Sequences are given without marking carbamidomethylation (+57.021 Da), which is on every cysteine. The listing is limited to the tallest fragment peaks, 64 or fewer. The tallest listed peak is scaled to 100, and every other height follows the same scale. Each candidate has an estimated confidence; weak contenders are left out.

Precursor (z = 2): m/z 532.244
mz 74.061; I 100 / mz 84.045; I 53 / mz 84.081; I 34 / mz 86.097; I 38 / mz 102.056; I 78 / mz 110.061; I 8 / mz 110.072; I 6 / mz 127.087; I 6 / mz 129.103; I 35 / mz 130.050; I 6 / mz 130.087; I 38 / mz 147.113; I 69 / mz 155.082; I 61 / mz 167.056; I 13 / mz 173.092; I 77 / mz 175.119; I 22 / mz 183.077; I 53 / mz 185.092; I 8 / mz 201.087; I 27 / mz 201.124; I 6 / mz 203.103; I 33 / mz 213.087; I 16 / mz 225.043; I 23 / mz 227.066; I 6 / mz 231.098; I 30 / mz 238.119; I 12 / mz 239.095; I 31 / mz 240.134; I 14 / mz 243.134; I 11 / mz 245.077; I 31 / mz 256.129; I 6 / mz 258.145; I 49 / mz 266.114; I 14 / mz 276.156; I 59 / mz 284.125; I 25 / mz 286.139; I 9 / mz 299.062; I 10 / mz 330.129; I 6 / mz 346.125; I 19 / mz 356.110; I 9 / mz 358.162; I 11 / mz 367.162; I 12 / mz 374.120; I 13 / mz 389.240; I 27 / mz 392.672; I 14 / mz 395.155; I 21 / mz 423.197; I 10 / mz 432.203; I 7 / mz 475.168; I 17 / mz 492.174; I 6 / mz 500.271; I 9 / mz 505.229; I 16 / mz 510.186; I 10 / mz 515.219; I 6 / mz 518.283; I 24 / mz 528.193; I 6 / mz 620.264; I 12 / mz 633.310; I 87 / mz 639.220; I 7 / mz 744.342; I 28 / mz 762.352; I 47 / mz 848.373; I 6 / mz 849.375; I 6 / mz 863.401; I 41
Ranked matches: {"EATEDEIEK": "firm, 99%"}
Chemical formula: C43H70N10O21 | Theoretical neutral mass: 1062.4717 Da | Intensity explained: 76% | Cleavages seen: 7 of 8 | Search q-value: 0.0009 | Neutral mass: 1062.473 Da | Order not fixed by the main ion series: E1-A2
Ions assigned: 147.113 y1; 276.156 y2; 389.240 y3; 518.283 y4; 633.310 y5; 762.352 y6; 863.401 y7; 432.203 y7 2+; 201.087 b2; 129.103 y1-H2O; 130.087 y1-NH3; 258.145 y2-H2O; 500.271 y4-H2O; 744.342 y6-H2O; 423.197 y7-H2O 2+; 183.077 b2-H2O; 284.125 b3-H2O; 528.193 b5-H2O; 102.056 a1; 173.092 a2; 203.103 int. TE-CO; 213.087 int. TE-H2O; 227.066 int. ED-H2O; 231.098 int. TE; 243.134 int. EI; 245.077 int. ED; 346.125 int. TED; 356.110 int. EDE-H2O; 358.162 int. DEI; 374.120 int. EDE; 475.168 int. TEDE; 74.061 imm T; 84.045 imm E-H2O; 84.081 imm K-NH3; 86.097 imm L/I

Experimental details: The proteins were cleaved with trypsin. MS/MS fragmentation: HCD.